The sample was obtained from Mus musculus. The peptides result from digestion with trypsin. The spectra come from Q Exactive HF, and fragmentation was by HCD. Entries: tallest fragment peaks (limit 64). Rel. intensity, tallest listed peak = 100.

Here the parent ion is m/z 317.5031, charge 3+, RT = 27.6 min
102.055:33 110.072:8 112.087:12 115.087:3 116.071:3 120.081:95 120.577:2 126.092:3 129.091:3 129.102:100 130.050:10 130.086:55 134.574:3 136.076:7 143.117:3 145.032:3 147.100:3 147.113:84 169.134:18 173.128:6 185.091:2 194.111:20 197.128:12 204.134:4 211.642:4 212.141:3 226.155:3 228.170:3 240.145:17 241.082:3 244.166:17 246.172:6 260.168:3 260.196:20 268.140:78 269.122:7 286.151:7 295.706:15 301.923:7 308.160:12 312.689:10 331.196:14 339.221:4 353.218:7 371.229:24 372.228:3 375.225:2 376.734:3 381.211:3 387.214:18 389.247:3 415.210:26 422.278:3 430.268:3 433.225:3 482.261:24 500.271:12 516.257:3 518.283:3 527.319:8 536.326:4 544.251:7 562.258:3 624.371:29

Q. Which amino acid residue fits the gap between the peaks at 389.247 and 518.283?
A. A difference of 129.036 is observed; it matches glutamate (E), residue mass 129.043.

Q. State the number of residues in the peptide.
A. The peptide has 7 residues.

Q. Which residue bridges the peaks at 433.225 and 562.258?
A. The observed gap, 129.033, agrees with the residue mass of glutamate (E), 129.043.

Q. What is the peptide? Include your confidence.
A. ERFEEIK, high, 99%

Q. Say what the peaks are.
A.
- a1, 102.055
- immonium R-NH3, 112.087
- immonium F, 120.081
- y1-H2O, 129.102
- y1-NH3, 130.086
- b2-H2O++, 134.574
- y1, 147.113
- y2, 260.196
- b2-H2O, 268.140
- b2-NH3, 269.122
- b2, 286.151
- y3-H2O, 371.229
- y3, 389.247
- b3-H2O, 415.210
- b3, 433.225
- y4-H2O, 500.271
- y4, 518.283
- b4-H2O, 544.251
- b4, 562.258

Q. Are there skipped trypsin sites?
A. Yes; the enzyme missed 1, after R2.

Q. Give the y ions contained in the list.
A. y1, y2, y3 and y4.

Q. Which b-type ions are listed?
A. b2, b3 and b4.